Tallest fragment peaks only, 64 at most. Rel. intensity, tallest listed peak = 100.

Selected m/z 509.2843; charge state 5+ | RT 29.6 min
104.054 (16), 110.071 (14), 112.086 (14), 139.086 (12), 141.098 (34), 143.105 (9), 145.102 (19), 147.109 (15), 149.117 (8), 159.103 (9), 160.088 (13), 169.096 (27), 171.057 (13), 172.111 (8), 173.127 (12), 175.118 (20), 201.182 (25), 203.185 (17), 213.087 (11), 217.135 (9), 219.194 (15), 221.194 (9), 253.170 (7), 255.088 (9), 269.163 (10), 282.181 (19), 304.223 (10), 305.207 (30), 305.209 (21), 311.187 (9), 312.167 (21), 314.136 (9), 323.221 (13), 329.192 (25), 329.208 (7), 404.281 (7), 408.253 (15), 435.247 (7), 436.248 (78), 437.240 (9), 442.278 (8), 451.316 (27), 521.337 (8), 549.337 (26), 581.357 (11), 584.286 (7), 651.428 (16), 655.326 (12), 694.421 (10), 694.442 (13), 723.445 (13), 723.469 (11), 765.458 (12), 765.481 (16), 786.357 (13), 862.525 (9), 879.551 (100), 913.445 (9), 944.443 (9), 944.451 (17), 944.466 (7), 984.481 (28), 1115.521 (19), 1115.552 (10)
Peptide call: (+304.21)-MIMATNRPDTLDPALLRPGR, probable, 90%
Mods: an iTRAQ 8-plex tag on the N-terminus; Monoisotopic mass: 2541.3826 Da; Intensity explained: 40%; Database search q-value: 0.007; Protein match: 26S proteasome regulatory subunit 10B (Psmc6, P62334); Residues: 275-294; Taxon: Mus musculus; Observed mass: 2541.385 Da; Order taken from the database: M3-D12, P13-R17, P18-G19
Identified fragments: {"175.118": "y1", "329.192": "y3", "879.551": "y8", "436.248": "b1", "549.337": "b2", "312.167": "y3-NH3", "581.357": "y5-NH3", "694.442": "y6-NH3", "765.481": "y7-NH3", "862.525": "y8-NH3", "408.253": "a1", "521.337": "a2", "282.181": "internal PAL", "314.136": "internal PDT", "104.054": "imm M", "112.086": "imm R-NH3", "305.209": "cleaved tag"}

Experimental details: The origin of the sample is Mus musculus. Enzyme: trypsin. Run on TripleTOF 5600.